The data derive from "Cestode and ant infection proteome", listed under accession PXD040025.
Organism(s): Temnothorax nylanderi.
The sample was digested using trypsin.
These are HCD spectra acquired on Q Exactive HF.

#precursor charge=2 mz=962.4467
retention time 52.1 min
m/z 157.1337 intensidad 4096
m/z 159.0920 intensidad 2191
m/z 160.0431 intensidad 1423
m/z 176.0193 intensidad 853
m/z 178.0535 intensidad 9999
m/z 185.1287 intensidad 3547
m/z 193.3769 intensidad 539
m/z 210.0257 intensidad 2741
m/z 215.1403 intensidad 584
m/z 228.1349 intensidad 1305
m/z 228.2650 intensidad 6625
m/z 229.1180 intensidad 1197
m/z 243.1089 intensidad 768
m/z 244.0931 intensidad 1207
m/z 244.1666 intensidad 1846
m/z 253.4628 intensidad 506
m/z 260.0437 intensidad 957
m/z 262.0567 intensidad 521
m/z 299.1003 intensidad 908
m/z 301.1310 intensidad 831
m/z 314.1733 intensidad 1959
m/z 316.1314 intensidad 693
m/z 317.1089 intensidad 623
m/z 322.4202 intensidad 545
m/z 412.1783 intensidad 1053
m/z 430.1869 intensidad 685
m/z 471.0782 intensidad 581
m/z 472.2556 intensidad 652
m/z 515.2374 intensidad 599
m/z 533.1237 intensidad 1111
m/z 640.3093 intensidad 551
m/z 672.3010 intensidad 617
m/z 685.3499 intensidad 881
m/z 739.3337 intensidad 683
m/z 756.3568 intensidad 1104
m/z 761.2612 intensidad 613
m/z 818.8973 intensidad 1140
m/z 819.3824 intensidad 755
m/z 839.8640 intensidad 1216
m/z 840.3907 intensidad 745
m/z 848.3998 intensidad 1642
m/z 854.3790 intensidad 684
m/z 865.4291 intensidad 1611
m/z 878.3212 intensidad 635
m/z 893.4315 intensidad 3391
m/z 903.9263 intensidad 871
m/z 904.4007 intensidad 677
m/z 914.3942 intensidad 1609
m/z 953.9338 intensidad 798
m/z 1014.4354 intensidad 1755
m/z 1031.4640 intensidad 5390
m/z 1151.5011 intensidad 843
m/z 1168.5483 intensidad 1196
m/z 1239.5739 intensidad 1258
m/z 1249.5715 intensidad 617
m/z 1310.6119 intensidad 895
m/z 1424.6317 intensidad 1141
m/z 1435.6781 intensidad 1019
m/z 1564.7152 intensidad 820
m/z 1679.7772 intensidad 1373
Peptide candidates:
- ALEWNAAHPSKDDENQV	99%
PTMs: none
Elemental formula: C82H122N24O30
Matched intensity: 42%
Bond coverage: 11 of 16
Matched peaks: {"157.1337": "a2", "159.0920": "W immonium", "185.1287": "b2", "228.1349": "y2-18", "229.1180": "y2-17", "314.1733": "b3", "739.3337": "b7-17", "756.3568": "b7", "839.8640": "b15^2", "893.4315": "b8", "903.9263": "b16^2", "953.9338": "prec-17^2", "1014.4354": "y9-17", "1031.4640": "y9", "1151.5011": "y10-17", "1168.5483": "y10", "1239.5739": "y11", "1310.6119": "y12", "1424.6317": "y13", "1435.6781": "b13", "1564.7152": "b14"}